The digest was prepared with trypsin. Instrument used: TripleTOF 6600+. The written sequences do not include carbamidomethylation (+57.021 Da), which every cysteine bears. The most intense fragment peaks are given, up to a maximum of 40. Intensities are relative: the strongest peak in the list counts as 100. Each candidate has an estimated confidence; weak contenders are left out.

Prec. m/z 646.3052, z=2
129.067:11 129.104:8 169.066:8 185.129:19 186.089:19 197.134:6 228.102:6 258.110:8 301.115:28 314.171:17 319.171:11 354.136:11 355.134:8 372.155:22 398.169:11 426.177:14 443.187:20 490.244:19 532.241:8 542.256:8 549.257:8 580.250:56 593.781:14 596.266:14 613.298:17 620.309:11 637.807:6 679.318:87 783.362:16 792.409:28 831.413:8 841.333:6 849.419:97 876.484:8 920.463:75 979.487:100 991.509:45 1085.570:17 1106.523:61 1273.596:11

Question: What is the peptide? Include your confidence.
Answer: GQDAAGIVTCGSR
Certainty: 99%
Alternatives: none found

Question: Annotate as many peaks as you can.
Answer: int AG at 129.067, b2 at 186.089, int DAA at 258.110, b3 at 301.115, y3 at 319.171, b4-H2O at 354.136, b4 at 372.155, b5 at 443.187, y5 at 580.250, b7-NH3 at 596.266, b7 at 613.298, y6 at 679.318, y7 at 792.409, y8-H2O at 831.413, y8 at 849.419, y9 at 920.463, y10 at 991.509, y11 at 1106.523

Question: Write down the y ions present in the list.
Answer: y3, y5, y6, y7, y8, y9, y10 and y11.

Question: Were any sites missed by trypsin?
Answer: No missed cleavages.

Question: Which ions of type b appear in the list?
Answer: b2, b3, b4, b5 and b7.